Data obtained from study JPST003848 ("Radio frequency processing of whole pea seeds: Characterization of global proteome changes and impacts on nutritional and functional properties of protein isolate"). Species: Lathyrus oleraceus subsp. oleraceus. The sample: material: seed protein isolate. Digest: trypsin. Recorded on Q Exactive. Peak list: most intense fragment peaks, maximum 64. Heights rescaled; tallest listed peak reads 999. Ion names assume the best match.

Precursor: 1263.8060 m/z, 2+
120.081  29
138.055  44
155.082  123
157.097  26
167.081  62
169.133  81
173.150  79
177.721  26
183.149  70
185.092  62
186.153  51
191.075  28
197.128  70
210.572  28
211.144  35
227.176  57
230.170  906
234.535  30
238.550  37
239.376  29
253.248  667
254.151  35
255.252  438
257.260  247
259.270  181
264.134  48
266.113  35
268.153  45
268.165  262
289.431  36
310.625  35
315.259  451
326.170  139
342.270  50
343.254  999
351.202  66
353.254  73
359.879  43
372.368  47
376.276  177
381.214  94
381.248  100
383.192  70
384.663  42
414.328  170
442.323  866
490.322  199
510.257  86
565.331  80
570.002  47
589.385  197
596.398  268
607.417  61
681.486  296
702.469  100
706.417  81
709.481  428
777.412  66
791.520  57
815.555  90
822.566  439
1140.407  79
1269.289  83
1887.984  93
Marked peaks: int. PG at 155.082; int. PS-CO at 157.097; int. PS-H2O at 167.081; int. VP-CO at 169.133; int. LP-CO at 183.149; int. PS at 185.092; int. VP at 197.128; int. LP at 211.144; int. LL at 227.176; whole tag at 230.170; int. VPG at 254.151; int. PGL at 268.165; a1 at 315.259; int. PVE at 326.170; b1 at 343.254; y1 at 376.276; int. PSPV at 381.214; int. PGLL at 381.248; int. PVEG at 383.192; a2 at 414.328; b2 at 442.323; y2 at 490.322; int. PSPVE at 510.257; int. PGLLPS at 565.331; y3 at 589.385; b4 at 596.398; a5 at 681.486; y4 at 702.469; b5 at 709.481; y5 at 815.555; b6 at 822.566
Rank 1: (tmt)-IVPGLLPSPVEGPIILIVNK(tmt) (very strong)
Modified residues: a TMT 6/10/11-plex tag on the N-terminus and a TMT 6/10/11-plex tag on K20; Molecular formula: C115[13C]8H210N24[15N]2O29; Monoisotopic mass: 2525.5966 Da; Explained intensity: 70%; Bond coverage: 10 of 19; From protein: CBM20 domain-containing protein (KIW84_066600, A0A9D4WIK2); Position in protein: 707-726; Species: Pisum sativum; Precursor neutral mass: 2525.597 Da